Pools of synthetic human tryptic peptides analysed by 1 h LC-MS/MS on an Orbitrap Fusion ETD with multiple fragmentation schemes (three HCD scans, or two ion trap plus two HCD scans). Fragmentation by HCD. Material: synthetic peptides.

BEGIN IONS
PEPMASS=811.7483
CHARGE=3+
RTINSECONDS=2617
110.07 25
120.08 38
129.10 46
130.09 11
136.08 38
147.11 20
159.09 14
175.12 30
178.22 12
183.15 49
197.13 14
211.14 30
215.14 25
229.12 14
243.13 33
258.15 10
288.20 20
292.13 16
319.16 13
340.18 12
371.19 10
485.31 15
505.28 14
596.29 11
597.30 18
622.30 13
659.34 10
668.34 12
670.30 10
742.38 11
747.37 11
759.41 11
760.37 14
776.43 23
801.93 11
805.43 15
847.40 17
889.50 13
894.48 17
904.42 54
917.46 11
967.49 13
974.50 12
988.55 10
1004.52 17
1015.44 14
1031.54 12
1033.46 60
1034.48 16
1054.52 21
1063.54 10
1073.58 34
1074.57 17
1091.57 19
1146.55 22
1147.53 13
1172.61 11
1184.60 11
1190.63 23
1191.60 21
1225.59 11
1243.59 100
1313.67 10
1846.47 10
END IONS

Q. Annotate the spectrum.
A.
1243.59,y11
1033.46,y9
904.42,y8
183.15,internal PI-CO
136.08,imm. Y
120.08,imm. F
1073.58,b10-H2O
243.13,internal IE
175.12,y1
211.14,internal PI
215.14,internal IE-CO
776.43,b7
1190.63,b11
1146.55,y10
1091.57,b10
597.30,y5
847.40,y7
1074.57,b10-NH3
485.31,b5
760.37,y6
197.13,internal VP
229.12,internal LD
1015.44,y9-H2O
889.50,b8
622.30,y11 2+
340.18,internal PIE
1172.61,b11-H2O
1225.59,y11-H2O
759.41,b7-NH3

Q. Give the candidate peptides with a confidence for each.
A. KGTVVYQLDSVPIEGSYFTSSR
Posterior probability: 99%
Next best: n/a